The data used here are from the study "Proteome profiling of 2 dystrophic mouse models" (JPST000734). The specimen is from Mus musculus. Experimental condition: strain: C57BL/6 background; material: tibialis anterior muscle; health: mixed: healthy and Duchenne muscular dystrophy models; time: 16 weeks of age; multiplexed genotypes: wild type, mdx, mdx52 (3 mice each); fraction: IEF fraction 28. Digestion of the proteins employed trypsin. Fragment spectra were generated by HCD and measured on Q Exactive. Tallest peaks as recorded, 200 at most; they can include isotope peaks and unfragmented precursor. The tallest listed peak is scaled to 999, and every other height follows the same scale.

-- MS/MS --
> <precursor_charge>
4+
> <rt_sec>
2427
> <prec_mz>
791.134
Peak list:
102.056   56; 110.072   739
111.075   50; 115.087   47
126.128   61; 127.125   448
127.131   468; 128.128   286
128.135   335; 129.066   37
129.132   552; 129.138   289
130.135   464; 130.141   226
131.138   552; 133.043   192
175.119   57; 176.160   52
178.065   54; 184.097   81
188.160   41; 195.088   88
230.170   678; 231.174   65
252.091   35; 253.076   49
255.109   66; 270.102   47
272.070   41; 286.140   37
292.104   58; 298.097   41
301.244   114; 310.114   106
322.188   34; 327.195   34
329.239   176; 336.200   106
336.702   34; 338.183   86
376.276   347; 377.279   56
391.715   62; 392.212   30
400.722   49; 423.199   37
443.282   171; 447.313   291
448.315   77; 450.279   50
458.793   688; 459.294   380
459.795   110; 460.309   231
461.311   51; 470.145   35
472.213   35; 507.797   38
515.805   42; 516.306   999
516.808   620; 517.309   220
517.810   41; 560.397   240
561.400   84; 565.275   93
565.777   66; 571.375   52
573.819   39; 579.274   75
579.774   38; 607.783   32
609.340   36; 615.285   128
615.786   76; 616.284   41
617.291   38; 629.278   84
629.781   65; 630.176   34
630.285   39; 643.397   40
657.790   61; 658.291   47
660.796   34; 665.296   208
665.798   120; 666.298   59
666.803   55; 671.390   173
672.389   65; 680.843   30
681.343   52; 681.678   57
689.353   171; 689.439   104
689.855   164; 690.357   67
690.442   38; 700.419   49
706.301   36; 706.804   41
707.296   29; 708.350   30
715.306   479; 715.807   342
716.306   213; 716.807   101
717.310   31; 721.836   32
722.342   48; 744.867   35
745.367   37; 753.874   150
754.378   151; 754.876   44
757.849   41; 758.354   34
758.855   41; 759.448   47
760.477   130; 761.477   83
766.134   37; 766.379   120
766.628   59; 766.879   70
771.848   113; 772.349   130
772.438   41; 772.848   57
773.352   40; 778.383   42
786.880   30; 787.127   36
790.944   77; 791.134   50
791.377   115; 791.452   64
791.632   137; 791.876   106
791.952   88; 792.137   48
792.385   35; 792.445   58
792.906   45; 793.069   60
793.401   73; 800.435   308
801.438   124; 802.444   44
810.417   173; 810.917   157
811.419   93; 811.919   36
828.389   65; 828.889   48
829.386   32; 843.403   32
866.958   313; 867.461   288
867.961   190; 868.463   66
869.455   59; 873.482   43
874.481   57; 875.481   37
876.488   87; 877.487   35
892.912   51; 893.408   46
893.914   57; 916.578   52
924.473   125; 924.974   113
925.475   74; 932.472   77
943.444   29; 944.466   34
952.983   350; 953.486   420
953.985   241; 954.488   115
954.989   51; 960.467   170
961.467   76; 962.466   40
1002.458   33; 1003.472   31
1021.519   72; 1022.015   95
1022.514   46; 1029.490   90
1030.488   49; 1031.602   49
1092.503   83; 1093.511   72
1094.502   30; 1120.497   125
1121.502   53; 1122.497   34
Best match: (tmt)-VNK(succ)EC(cam)C(cam)HGDLLEC(cam)ADDRAELAK(tmt)
Assignment confidence: 0.90
Modifications: a TMT 6/10/11-plex tag on the N-terminus, succinylation on K3, carbamidomethylation on C5, carbamidomethylation on C6, carbamidomethylation on C13 and a TMT 6/10/11-plex tag on K22
Calculated monoisotopic mass: 3160.4993 Da
Explained intensity: 81%
Bond coverage: 21 of 21
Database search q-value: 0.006
Protein match: Albumin (Alb, P07724)
Protein positions: 265-286
Measured neutral mass: 3160.507 Da
Order not fixed by the main ion series: none
Marked peaks:
y7^2 516.306
imm H 110.072
y6^2 458.793
cleaved tag 230.170
y7^2 iso1 516.808
reporter 129.132
reporter 131.138
b9^2 715.306
reporter 127.131
reporter 130.135
reporter 127.125
y15^2 iso1 953.486
y6^2 iso1 459.294
y15^2 952.983
y1 376.276
b9^2 iso1 715.807
reporter 128.135
y13^2 866.958
b4 800.435
y2 447.313
reporter 129.138
y13^2 iso1 867.461
reporter 128.128
y15^2 iso2 953.985
y3 560.397
reporter 130.141
y7^2 iso2 517.309
b9^2 iso2 716.306
imm C(cam) 133.043
y13^2 iso2 867.961
b1 329.239
b3 671.390
y12^2 810.417
y10^2 689.353
b2 443.282
b5 960.467
y10^2 iso1 689.855
y12^2 iso1 810.917
y11^2 iso1 754.378
y11^2 753.874
b10^2 iso1 772.349
y5 760.477
y14^2 924.473
b6 1120.497
b4 iso1 801.438
y15^2 iso3 954.488
a1 301.244
b10^2 771.848
y14^2 iso1 924.974
y6^2 iso2 459.795
internal-HGD 310.114
b3^2 336.200
y4 689.439
b9^2 iso3 716.807
y16^2 iso1 1022.015
y12^2 iso2 811.419
internal-HG 195.088
b7^2 629.278
y3 iso1 561.400
a6 1092.503
y5 iso1 761.477
y2 iso1 448.315
a5 932.472
b5 iso1 961.467
y14^2 iso2 925.475
a6 iso1 1093.511
y16^2 1021.519
y10^2 iso2 690.357
y13^2 iso3 868.463
cleaved tag iso1 231.174
b3 iso1 672.389
b11^2 828.389
b7^2 iso1 629.781
b4-H2O^2 391.715
reporter 126.128
b8^2 657.790
y16^3 iso1 681.678
b12^2 iso2 893.914
b10^2 iso2 772.848
y1 iso1 377.279
imm E 102.056
b6 iso1 1121.502
y16^3 681.343
y6 916.578
b12^2 892.912
p^4 791.134
imm H iso1 111.075
y6-NH3^2 450.279
y7 1031.602
b4^2 400.722
b11^2 iso1 828.889
internal-C(cam)H-CO 270.102
b8^2 iso1 658.291
b12^2 iso1 893.408
y16^2 iso2 1022.514
y11^2 iso2 754.876
b4 iso2 802.444
internal-C(cam)H 298.097
b9-H2O^2 iso1 706.804
y7^2 iso3 517.810
a4 772.438
b10^2 iso3 773.352
a3 643.397
b5 iso2 962.466
y8^2 573.819
b7^2 iso2 630.285
y4 iso1 690.442
y7-NH3^2 507.797
internal-GDL 286.140
y11-NH3^2 745.367
internal-HGDL 423.199
p-NH3^4 iso1 787.127
y9^2 609.340
b9-H2O^2 706.301
y12^2 iso3 811.919
y11-H2O^2 744.867
internal-DRAE 472.213
internal-C(cam)HGD 470.145
b3-H2O^2 327.195
y15-NH3^2 944.466
b6 iso2 1122.497
b3^2 iso1 336.702
b11^2 iso2 829.386
b4-NH3^2 392.212
p-NH3^4 786.880
y10-NH3^2 680.843
b5-NH3 943.444